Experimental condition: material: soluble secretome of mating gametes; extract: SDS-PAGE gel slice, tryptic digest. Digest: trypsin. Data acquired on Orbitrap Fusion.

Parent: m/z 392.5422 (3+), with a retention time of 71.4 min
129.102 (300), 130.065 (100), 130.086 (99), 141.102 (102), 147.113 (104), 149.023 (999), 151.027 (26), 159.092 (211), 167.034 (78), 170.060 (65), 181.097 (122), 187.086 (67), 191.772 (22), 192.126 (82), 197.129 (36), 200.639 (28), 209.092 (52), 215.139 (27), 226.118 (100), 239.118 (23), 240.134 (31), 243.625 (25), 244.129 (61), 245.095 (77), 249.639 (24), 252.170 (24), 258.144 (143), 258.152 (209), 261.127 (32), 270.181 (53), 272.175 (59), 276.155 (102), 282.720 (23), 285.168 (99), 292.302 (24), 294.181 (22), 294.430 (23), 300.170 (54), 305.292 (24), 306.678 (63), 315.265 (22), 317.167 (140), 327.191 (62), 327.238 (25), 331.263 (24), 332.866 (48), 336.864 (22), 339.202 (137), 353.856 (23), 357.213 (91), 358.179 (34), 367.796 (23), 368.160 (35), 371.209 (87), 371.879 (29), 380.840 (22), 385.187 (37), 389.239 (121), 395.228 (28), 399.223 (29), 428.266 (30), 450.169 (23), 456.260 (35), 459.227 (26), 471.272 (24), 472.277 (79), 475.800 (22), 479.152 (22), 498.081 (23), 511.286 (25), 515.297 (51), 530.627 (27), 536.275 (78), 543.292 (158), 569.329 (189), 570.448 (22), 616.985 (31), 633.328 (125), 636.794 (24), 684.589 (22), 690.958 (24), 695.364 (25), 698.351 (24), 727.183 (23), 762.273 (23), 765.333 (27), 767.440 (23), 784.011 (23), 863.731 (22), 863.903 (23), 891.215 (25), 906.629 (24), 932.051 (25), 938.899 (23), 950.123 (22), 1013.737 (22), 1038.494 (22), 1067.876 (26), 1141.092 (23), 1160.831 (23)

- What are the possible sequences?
  DKLWPM[+15.9949]LEK
Probability correct: 99%

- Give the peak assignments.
  129.10 is y1-H2O, 159.09 is imm. W, 569.33 is y5-CH4SO, 543.29 is b4, 258.14 is y2-H2O, 317.17 is y5 2+, 339.20 is b3-H2O, 633.33 is y5, 389.24 is y3, 147.11 is y1, 276.16 is y2, 226.12 is b2-H2O, 130.09 is y1-NH3, 285.17 is y5-CH4SO 2+, 357.21 is b3, 371.21 is p-CH4SO 3+, 472.28 is y4-CH4SO, 536.28 is y4, 244.13 is b2, 515.30 is a4, 385.19 is b6-H2O 2+, 358.18 is int PM[+15.9949]L, 428.27 is int KLW